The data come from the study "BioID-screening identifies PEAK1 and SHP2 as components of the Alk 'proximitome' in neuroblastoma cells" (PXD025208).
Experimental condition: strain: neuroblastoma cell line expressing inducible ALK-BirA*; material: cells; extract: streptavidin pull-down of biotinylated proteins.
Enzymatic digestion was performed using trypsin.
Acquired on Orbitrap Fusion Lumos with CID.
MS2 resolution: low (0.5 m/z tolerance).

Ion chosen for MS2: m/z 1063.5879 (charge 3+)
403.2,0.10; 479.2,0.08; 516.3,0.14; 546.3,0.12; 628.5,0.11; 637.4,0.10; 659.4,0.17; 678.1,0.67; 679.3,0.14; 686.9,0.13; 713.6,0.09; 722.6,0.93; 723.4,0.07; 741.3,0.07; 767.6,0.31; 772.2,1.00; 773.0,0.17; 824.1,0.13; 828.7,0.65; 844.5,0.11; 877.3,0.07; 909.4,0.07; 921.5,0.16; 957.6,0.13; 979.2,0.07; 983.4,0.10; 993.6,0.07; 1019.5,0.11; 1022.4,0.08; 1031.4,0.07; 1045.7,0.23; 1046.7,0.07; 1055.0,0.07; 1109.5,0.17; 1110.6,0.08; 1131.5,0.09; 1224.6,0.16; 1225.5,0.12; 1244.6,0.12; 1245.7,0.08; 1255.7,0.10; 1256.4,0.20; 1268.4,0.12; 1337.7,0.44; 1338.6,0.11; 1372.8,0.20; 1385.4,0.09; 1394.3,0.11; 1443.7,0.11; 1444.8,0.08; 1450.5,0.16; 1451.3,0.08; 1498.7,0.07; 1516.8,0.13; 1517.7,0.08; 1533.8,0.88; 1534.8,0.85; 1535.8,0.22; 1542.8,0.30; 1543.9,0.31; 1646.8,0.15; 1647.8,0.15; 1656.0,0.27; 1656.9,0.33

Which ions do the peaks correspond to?
403.2 is y3+ +LDR | 516.3 is y4+ +L | 679.3 is y5+ +Y | 921.5 is y7+ +NQ | 1022.4 is y8+ +T | 1109.5 is y9+ +S | 1224.6 is y10+ +D | 1337.7 is y11+ +I | 1533.8 is y13+ +PV | 767.6 is y13++ | 1646.8 is y14+ +L | 824.1 is y14++ | 909.4 is y16++ +AV | 546.3 is b2+ +[TMTpro]-QI | 659.4 is b3+ +L | 844.5 is b5+ +GQ | 957.6 is b6+ +L | 479.2 is b6++ | 637.4 is b10++ | 1372.8 is b11+ +V | 686.9 is b11++ | 1443.7 is b12+ +A | 722.6 is b12++ | 1542.8 is b13+ +V | 772.2 is b13++ | 1656.0 is b14+ +L | 828.7 is b14++ | 877.3 is b15++ +P | 983.4 is b17++ +VI | 1450.5 is b25++ | 1516.8 is y13-NH3+ | 1498.7 is b26-H2O++ | 1255.7 is b10-H2O+ or b22++ | 1110.6 is y9+ isotope | 1225.5 is y10+ isotope | 1338.6 is y11+ isotope | 1444.8 is b12+ isotope | 1517.7 is y13-NH3+ isotope | 1534.8 is y13+ isotope | 1543.9 is b13+ isotope | 1647.8 is y14+ isotope | 1656.9 is b14+ isotope

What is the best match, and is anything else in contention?
[TMTpro]-QILGQLDGGSVAVLPVIDSTNQYLLDR [confident]

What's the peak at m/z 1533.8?
The identity of the m/z 1533.8 peak is y13+: the last 13 residues (PVIDSTNQYLLDR), charge 1+.

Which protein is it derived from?
Bifunctional ligase/repressor BirA (birA, P06709, Escherichia coli), residues 71 to 97.

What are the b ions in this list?
b2, b3, b5, b6, b10, b11, b12, b13, b14, b15, b17 and b25.

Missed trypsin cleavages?
It has none.